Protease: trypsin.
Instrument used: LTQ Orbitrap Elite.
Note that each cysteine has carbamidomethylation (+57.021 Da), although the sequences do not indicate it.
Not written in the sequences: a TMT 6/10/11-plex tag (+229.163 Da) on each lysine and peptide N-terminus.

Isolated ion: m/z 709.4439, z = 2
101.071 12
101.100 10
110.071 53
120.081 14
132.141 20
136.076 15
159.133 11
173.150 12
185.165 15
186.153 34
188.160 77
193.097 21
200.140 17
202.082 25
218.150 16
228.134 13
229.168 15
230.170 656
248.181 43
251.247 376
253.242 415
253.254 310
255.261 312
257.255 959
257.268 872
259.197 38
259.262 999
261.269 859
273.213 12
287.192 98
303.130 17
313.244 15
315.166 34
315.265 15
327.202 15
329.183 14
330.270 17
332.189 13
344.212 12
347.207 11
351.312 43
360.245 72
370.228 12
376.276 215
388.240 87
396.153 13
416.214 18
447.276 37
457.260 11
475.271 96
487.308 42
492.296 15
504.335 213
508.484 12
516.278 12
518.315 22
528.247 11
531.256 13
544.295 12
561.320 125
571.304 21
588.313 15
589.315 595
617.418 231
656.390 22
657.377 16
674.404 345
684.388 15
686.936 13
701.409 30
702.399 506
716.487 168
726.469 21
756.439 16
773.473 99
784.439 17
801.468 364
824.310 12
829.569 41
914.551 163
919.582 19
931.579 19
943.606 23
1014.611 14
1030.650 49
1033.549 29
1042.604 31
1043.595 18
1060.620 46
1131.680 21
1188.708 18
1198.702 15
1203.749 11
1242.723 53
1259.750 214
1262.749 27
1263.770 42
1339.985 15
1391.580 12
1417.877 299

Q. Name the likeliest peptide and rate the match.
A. {"GTSNIVLQK": 0.99}

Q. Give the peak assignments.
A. 376.276 (y1), 504.335 (y2), 617.418 (y3), 716.487 (y4), 829.569 (y5), 943.606 (y6), 1030.650 (y7), 287.192 (b1), 388.240 (b2), 475.271 (b3), 589.315 (b4), 702.399 (b5), 801.468 (b6), 914.551 (b7), 1042.604 (b8), 487.308 (y2-17), 370.228 (b2-18), 457.260 (b3-18), 571.304 (b4-18), 684.388 (b5-18), 784.439 (b6-17), 259.197 (a1), 360.245 (a2), 447.276 (a3), 561.320 (a4), 674.404 (a5), 773.473 (a6), 1014.611 (a8), 1417.877 (prec), 303.130 (internal TSN), 315.166 (internal SNI), 327.202 (internal NIV), 416.214 (internal TSNI), 101.071 (Imm-Q), 230.170 (whole tag)